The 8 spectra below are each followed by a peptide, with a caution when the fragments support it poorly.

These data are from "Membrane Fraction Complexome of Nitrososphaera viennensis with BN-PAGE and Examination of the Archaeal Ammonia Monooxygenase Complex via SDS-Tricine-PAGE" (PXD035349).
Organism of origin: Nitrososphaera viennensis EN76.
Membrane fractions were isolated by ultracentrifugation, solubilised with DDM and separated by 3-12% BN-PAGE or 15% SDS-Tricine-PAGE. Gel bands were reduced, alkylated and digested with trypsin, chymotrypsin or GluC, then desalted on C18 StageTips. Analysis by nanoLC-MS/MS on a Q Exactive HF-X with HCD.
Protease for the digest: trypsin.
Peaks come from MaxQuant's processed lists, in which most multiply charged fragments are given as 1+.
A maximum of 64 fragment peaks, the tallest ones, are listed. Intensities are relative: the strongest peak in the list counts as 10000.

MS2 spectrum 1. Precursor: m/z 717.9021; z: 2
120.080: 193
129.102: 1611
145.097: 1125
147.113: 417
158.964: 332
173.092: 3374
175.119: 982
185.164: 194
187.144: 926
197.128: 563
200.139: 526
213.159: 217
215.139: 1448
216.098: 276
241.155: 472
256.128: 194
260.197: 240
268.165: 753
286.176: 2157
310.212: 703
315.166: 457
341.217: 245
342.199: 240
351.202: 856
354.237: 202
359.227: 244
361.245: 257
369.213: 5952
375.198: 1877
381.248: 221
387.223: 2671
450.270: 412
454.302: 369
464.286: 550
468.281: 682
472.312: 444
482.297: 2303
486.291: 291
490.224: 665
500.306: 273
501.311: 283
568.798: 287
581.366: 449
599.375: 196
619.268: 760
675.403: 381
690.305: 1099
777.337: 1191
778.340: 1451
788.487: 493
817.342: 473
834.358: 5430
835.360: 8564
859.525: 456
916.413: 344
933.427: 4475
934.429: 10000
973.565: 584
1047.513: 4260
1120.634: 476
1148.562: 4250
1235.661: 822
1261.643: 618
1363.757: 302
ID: AKDFNALSNITLK [very likely, 90%]
Matched intensity: 9%
Cleavages seen: 10 of 12
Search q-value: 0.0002
Ion assignments: 120.080 (imm(F)), 129.102 (y1-H2O), 147.113 (y1), 200.139 (b2), 260.197 (y2), 315.166 (b3), 361.245 (y3), 675.403 (y6), 788.487 (y7), 859.525 (y8), 973.565 (y9), 1120.634 (y10), 1235.661 (y11), 1363.757 (y12)

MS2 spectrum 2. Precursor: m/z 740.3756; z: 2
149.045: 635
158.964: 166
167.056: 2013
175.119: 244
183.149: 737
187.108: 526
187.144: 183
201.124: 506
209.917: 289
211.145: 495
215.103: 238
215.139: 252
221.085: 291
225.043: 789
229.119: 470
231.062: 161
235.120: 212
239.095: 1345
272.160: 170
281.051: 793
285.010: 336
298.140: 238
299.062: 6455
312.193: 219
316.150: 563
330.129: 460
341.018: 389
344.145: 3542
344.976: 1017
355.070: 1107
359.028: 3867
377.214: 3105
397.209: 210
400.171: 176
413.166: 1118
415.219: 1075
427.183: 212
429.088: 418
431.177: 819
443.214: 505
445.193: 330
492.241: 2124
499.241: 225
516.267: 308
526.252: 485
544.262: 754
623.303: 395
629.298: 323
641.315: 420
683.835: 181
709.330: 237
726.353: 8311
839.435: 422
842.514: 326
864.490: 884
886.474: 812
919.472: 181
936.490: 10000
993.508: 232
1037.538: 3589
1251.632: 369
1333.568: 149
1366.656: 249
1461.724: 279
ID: IDDVTPIPHDTTR [near certain, 99%]
Matched intensity: 62%
Cleavages seen: 11 of 12
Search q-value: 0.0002
Ion assignments: 175.119 (y1), 183.149 (int PI-CO), 187.108 (int DV-CO), 201.124 (a2), 211.145 (int PI), 215.103 (int DV), 229.119 (b2), 231.062 (int DD), 235.120 (int PH), 312.193 (int TPI), 316.150 (a3), 330.129 (int DDV), 344.145 (b3), 377.214 (y3), 415.219 (a4), 431.177 (int DDVT), 443.214 (b4), 492.241 (y4), 516.267 (a5), 526.252 (b5-H2O), 544.262 (b5), 623.303 (b6-H2O), 629.298 (y5), 641.315 (b6), 683.835 (y12^2+), 709.330 (y6-NH3), 726.353 (y6), 839.435 (y7), 919.472 (y8-NH3), 936.490 (y8), 1037.538 (y9), 1251.632 (y11), 1366.656 (y12)

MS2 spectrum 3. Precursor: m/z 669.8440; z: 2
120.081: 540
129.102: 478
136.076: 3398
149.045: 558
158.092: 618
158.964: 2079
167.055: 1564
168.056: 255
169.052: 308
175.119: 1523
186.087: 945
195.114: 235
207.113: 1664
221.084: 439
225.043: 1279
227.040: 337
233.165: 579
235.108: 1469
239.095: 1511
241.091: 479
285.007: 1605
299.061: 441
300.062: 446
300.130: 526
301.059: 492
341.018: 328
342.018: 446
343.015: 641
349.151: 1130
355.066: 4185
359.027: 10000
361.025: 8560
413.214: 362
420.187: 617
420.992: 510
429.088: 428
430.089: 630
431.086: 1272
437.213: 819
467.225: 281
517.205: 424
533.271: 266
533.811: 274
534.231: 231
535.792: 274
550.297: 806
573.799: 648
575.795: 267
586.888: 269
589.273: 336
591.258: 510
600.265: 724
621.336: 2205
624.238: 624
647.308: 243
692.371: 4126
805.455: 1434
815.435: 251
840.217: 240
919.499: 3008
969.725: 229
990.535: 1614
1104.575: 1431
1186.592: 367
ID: YANANLAAIFDR [near certain, 99%]
Matched intensity: 38%
Cleavages seen: 9 of 11
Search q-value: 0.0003
Ion assignments: 120.081 (imm(F)), 136.076 (imm(Y)), 158.092 (y1-NH3), 175.119 (y1), 207.113 (a2), 235.108 (b2), 300.130 (int NAN), 349.151 (b3), 413.214 (int NANL), 420.187 (b4), 437.213 (y3), 517.205 (b5-NH3), 533.271 (y4-NH3), 534.231 (b5), 550.297 (y4), 621.336 (y5), 647.308 (b6), 692.371 (y6), 805.455 (y7), 919.499 (y8), 990.535 (y9), 1104.575 (y10)

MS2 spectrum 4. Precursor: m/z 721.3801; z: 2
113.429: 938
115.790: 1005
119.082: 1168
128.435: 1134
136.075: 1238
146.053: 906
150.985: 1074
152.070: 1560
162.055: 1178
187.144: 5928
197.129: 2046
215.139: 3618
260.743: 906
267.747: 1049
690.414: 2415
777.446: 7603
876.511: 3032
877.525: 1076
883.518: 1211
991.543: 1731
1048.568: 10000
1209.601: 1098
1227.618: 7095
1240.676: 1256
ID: TLM(ox)HPSSLSPSLR [toss-up, 55%]
Ion assignments: 187.144 (a2), 197.129 (b2-H2O), 215.139 (b2), 1209.601 (y11-H2O), 1227.618 (y11)

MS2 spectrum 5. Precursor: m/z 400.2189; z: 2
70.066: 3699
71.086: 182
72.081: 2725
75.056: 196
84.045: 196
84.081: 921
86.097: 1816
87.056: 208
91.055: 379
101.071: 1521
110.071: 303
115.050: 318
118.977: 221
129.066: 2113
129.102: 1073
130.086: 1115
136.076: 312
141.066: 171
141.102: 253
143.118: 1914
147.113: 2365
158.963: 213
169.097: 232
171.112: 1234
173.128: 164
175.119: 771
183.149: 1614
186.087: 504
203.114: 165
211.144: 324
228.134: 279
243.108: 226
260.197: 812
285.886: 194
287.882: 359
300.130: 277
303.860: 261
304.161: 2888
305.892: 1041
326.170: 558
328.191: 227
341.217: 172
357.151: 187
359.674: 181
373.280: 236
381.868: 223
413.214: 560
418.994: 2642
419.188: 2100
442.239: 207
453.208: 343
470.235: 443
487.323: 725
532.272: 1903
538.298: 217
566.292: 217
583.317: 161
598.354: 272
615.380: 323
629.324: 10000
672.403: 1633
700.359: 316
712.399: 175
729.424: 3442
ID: VAPIDER [near certain, 99%]
Matched intensity: 53%
Cleavages seen: 6 of 6
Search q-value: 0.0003
Ion assignments: 70.066 (imm(P)), 72.081 (imm(V)), 84.045 (imm(E-H2O)), 86.097 (imm(L/I)), 141.102 (int AP-CO), 143.118 (a2), 169.097 (int AP), 171.112 (b2), 175.119 (y1), 183.149 (int PI-CO), 211.144 (int PI), 304.161 (y2), 326.170 (int PID), 419.188 (y3), 532.272 (y4), 629.324 (y5), 700.359 (y6)

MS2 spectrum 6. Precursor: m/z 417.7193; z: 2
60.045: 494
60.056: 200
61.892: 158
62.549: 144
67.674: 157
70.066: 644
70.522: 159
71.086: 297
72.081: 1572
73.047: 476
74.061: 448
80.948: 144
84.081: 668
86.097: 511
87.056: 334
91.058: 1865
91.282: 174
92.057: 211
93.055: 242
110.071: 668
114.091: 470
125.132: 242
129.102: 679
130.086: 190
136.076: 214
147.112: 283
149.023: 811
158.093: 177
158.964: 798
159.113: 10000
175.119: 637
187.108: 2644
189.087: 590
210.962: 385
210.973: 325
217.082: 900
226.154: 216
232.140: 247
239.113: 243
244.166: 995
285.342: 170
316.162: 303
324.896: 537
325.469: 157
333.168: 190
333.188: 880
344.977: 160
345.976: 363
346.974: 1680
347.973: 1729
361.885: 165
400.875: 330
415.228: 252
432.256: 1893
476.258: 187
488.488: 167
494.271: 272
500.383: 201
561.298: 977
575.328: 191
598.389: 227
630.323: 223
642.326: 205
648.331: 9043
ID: SVSEVTGR [near certain, 99%]
Matched intensity: 61%
Cleavages seen: 6 of 7
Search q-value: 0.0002
Ion assignments: 60.045 (a1), 72.081 (imm(V)), 74.061 (imm(T)), 158.093 (y1-NH3), 159.113 (a2), 175.119 (y1), 187.108 (b2), 189.087 (int SE-CO), 217.082 (int SE), 232.140 (y2), 316.162 (y3-NH3), 333.188 (y3), 415.228 (y4-NH3), 432.256 (y4), 561.298 (y5), 630.323 (y6-H2O), 648.331 (y6)

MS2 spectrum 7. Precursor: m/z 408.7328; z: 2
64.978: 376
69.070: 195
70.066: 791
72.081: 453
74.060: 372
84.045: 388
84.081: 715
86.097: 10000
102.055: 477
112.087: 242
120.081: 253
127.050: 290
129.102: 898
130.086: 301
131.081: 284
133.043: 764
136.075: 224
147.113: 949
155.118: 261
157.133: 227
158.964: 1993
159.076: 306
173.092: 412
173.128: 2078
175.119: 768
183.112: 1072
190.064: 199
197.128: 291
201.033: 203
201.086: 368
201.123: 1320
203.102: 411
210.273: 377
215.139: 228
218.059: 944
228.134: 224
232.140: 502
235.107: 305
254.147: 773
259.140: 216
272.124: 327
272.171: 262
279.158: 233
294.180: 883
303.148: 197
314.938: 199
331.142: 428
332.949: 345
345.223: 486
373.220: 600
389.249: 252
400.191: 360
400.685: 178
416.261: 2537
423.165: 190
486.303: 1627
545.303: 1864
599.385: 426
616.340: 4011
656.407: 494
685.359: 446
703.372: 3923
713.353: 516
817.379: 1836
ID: LSAEAIGR [near certain, 99%]
Matched intensity: 60%
Cleavages seen: 7 of 7
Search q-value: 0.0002
Ion assignments: 84.045 (imm(E-H2O)), 86.097 (imm(L/I)), 102.055 (imm(E)), 112.087 (imm(R-NH3)), 131.081 (int SA-CO), 159.076 (int SA), 173.092 (int AE-CO), 173.128 (a2), 175.119 (y1), 183.112 (b2-H2O), 201.086 (int AE), 201.123 (b2), 232.140 (y2), 254.147 (b3-H2O), 272.124 (int AEA), 345.223 (y3), 416.261 (y4), 545.303 (y5), 616.340 (y6), 685.359 (y7-H2O), 703.372 (y7)

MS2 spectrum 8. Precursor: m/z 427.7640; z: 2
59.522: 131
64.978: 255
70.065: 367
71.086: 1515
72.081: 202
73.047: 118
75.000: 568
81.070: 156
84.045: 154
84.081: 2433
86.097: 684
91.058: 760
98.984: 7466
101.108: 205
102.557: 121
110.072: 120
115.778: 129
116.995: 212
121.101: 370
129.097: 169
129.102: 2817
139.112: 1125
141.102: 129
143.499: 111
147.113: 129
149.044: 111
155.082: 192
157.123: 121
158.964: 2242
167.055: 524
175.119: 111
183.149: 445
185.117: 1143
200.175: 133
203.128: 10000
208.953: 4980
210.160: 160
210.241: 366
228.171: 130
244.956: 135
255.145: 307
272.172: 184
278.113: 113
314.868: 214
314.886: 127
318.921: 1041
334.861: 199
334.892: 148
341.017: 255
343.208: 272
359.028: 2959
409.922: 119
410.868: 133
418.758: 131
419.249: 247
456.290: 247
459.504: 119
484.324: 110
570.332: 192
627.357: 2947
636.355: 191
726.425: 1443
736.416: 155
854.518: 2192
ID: KVGNIAPR [very likely, 90%]
Matched intensity: 23%
Cleavages seen: 7 of 7
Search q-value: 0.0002
Ion assignments: 70.065 (imm(P)), 72.081 (imm(V)), 84.081 (imm(K-NH3)), 86.097 (imm(L/I)), 101.108 (a1), 175.119 (y1), 200.175 (a2), 210.160 (b2-H2O), 228.171 (b2), 255.145 (y2-NH3), 272.172 (y2), 343.208 (y3), 418.758 (parent-H2O^2+), 419.249 (parent-NH3^2+), 456.290 (y4), 570.332 (y5), 627.357 (y6), 726.425 (y7), 854.518 (parent)